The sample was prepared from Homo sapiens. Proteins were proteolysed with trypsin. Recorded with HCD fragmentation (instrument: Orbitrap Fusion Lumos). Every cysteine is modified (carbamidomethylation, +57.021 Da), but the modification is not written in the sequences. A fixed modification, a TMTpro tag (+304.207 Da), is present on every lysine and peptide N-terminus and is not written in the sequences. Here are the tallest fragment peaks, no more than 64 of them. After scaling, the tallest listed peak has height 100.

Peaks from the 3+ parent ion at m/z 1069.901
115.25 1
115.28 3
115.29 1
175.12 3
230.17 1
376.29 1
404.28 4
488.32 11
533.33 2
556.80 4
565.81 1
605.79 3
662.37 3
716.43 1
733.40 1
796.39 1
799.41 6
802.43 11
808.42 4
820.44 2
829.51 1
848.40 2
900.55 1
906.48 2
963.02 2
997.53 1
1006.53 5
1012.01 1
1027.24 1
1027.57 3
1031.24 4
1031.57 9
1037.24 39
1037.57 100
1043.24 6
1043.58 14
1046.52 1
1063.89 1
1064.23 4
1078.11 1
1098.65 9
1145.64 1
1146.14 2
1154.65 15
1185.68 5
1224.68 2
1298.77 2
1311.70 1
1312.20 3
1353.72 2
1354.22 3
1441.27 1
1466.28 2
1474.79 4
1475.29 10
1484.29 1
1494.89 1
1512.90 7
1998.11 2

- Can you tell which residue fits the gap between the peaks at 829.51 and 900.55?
  A difference of 71.04 is observed; it matches alanine (A), residue mass 71.04.

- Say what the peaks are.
  175.12 [y1], 488.32 [y4], 716.43 [y6], 829.51 [y7], 900.55 [y8], 1098.65 [y10], 1185.68 [y11], 1298.77 [y12], 1512.90 [y14], 1998.11 [y19], 1154.65 [y22++], 404.28 [b1], 533.33 [b2], 662.37 [b3], 733.40 [b4], 605.79 [b8++], 848.40 [b13++], 1012.01 [b16++], 1494.89 [y14-H2O], 1145.64 [y22-H2O++], 1146.14 [y22-NH3++], 1224.68 [y24-H3PO4++], 1353.72 [y26-H3PO4++], 802.43 [b5-H3PO4], 556.80 [b8-H3PO4++], 799.41 [b13-H3PO4++], 906.48 [b15-H3PO4++], 963.02 [b16-H3PO4++], 1006.53 [b17-H3PO4++], 1046.52 [b17-H2O++], 1311.70 [b23-H3PO4++], 376.29 [a1], 1037.24 [p-H3PO4+++], 1063.89 [p-H2O+++], 1064.23 [p-NH3+++], 1037.57 [p-H3PO4+++ isotope], 1312.20 [b23-H3PO4++ isotope], 1354.22 [y26-H3PO4++ isotope]

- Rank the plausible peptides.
  VEEAS(+79.97)PGRPSSVDTLLSPTALIDSILR - 98%

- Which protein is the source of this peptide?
  Heat shock factor protein 1 (HSF1, Q00613), residues 310 to 336.

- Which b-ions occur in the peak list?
  b1, b2, b3, b4, b8, b13 and b16.

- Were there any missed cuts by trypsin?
  None were missed.